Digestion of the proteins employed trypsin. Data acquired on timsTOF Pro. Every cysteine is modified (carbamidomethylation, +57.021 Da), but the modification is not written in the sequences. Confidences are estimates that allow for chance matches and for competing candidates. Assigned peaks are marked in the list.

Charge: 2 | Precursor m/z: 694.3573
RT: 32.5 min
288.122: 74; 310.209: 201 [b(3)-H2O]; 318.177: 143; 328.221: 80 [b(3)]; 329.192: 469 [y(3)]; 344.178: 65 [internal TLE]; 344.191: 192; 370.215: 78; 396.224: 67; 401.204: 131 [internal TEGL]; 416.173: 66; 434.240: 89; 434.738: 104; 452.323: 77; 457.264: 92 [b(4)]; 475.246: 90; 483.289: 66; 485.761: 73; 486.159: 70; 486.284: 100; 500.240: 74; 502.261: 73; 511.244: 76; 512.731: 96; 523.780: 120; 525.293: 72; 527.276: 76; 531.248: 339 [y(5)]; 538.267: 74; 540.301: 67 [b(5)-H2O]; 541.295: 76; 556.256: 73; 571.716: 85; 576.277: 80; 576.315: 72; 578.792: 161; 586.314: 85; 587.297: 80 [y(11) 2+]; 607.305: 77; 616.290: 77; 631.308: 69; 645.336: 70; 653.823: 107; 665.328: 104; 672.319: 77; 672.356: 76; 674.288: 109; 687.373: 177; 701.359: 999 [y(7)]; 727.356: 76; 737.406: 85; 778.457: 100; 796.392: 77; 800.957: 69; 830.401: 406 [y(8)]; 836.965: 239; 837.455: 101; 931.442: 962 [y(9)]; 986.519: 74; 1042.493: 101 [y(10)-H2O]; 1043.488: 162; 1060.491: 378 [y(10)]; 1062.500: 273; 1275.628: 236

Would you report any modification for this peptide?
Nope.

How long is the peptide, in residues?
Length: 13 residues.

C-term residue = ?
R, that is, arginine.

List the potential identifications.
LTLETEGLSDGPR - very high

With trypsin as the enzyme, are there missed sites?
None.

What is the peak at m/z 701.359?
Identity of m/z 701.359: y(7) - the last 7 residues (GLSDGPR), charge 1+.

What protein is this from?
AraC-family transcriptional regulator (CCNA_00673, A0A0H3C7J2), residues 106 to 118.

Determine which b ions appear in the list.
b3 and b4.